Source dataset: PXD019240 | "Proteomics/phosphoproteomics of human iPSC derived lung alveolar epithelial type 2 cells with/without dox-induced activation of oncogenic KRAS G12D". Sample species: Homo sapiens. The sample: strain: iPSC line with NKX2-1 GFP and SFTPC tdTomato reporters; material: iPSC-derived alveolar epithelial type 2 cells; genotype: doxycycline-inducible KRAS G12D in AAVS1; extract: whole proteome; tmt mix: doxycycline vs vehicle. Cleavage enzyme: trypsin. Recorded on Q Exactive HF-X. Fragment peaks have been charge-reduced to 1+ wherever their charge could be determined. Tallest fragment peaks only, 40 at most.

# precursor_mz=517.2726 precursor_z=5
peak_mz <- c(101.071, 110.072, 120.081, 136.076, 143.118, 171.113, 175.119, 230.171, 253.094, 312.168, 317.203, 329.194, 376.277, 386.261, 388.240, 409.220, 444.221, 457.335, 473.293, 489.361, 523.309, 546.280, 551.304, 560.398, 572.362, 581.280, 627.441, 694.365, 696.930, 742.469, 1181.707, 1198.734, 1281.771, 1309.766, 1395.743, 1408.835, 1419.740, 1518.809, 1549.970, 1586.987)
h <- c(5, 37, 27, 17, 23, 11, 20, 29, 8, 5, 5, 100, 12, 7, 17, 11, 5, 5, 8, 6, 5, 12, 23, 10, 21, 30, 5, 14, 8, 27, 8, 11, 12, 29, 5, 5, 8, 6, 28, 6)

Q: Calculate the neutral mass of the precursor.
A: A neutral mass of 2581.327 Da follows from (m/z − 1.00728) × 5.

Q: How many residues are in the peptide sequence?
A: Length: 17 residues.

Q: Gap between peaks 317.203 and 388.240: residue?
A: The step is 71.037; alanine (A) has residue mass 71.037 and matches it.

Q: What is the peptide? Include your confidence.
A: [TMT6plex]-SAYFQTHVK[TMT6plex]ENC[Carbamidomethyl]LHYAR
ID confidence: 99%
Other contenders: none found

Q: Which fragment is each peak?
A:
- y1, 175.119
- y3, 409.220
- y4, 546.280
- y9, 1419.740
- y10, 1518.809
- b1, 317.203
- b2, 388.240
- b3, 551.304
- a3, 523.309
- Q immonium, 101.071
- H immonium, 110.072
- F immonium, 120.081
- Y immonium, 136.076
- tag ion, 230.171

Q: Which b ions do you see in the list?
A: b1, b2 and b3.

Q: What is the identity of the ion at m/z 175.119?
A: What appears at m/z 175.119 is y1, namely the last residue (R), charge 1+.